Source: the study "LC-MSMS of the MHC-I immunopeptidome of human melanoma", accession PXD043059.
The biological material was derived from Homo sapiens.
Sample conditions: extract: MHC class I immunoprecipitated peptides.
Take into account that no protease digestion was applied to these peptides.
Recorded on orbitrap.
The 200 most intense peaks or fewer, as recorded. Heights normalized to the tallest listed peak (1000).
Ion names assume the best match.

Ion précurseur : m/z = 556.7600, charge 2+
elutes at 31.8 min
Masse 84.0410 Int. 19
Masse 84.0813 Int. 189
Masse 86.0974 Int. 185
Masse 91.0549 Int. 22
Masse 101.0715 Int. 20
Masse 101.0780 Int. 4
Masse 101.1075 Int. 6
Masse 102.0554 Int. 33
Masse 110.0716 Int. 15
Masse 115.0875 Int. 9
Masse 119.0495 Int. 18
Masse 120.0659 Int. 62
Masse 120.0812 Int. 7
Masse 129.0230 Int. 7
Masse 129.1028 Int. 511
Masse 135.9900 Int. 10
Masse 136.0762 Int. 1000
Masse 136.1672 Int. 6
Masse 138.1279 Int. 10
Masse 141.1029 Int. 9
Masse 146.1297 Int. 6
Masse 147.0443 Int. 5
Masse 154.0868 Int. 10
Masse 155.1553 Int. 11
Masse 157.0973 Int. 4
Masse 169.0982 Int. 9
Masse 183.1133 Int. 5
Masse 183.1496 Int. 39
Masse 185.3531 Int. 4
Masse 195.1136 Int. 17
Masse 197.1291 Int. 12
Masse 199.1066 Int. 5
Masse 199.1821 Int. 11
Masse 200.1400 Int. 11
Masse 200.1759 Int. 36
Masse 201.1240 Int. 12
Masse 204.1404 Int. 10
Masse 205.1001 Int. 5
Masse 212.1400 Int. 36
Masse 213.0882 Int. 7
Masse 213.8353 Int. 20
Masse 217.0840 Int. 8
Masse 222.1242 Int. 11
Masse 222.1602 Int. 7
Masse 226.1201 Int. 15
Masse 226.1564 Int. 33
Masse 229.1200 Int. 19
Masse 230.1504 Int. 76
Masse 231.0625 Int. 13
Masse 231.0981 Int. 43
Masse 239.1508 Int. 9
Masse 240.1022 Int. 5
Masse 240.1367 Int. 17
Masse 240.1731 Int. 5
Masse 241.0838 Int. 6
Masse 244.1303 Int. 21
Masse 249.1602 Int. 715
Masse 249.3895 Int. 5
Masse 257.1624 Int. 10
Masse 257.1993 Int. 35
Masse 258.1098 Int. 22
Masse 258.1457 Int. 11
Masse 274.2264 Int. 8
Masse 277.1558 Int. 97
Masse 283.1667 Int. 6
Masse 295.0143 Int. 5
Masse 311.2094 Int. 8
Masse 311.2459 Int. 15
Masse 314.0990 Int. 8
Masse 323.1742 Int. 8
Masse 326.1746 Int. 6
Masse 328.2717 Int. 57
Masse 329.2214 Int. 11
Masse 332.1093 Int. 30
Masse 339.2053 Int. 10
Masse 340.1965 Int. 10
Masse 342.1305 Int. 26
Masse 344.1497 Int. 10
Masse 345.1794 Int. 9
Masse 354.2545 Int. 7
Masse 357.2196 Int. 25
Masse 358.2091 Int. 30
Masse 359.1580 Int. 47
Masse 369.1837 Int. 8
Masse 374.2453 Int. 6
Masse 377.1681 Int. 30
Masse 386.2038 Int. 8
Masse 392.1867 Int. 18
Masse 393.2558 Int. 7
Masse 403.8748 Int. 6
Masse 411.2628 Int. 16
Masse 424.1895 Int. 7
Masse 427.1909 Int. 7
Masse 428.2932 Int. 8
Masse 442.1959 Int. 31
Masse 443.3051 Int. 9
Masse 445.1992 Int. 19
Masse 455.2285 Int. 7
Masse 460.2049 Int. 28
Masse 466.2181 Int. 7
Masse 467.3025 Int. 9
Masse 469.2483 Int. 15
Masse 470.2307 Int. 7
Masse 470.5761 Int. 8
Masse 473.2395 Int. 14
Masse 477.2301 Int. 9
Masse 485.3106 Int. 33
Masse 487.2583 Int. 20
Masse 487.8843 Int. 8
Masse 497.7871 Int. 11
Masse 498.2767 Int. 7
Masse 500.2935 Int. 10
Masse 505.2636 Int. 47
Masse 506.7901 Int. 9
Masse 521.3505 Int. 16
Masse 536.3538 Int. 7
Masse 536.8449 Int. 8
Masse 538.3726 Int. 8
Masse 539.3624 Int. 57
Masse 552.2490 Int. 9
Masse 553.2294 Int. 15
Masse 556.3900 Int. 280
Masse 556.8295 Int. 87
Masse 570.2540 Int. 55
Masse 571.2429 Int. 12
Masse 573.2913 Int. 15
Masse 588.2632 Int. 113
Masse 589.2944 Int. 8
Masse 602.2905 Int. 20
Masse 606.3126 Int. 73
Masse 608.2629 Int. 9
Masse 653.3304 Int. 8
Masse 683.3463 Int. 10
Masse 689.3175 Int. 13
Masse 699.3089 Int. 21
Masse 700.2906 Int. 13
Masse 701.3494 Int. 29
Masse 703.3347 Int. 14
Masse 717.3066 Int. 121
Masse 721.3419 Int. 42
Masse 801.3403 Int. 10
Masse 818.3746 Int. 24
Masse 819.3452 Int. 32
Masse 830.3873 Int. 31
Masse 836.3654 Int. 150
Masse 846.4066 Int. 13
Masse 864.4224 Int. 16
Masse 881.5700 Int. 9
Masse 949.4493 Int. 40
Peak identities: 120.07 [y1 +T], 377.17 [y3 +QE], 505.26 [y4 +K], 606.31 [y5 +T], 721.34 [y6 +D], 836.37 [y7 +D], 949.45 [y8 +L], 277.16 [b2 +YL], 392.19 [b3 +D], 608.26 [b5 +DT], 102.06 [y1-18], 231.10 [y2-18], 359.16 [y3-18], 487.26 [y4-18], 244.13 [y4-18^2], 703.33 [y6-18], 819.35 [y7-17], 846.41 [b7-18], 249.16 [a2], 201.12 [int LD-28], 212.14 [int TK-18], 217.08 [int DT], 229.12 [int LD], 230.15 [int TK], 231.06 [int DD], 257.16 [int KQ], 258.11 [int QE], 314.10 [int DDT-18], 332.11 [int DDT], 340.20 [int TKQ-18], 345.18 [int DTK], 358.21 [int TKQ], 386.20 [int KQE], 460.20 [int DDTK], 473.24 [int DTKQ], 84.08 [imm(K-17)], 86.10 [imm(L/I)], 101.07 [imm(Q)], 101.11 [imm(K)], 136.08 [imm(Y)]
Candidate sequences:
* YLDDTKQET, 0.99
Mods: none | Precursor mass error: +1.9 ppm | Intensity explained: 56% | Backbone bonds with an ion: 7 of 8 | Protein: TRAF-type zinc finger domain-containing protein 1 (TRAFD1, O14545) | Location: 433-441 | Measured neutral mass: 1111.505 Da | Order not shown by the fragments: Q7-E8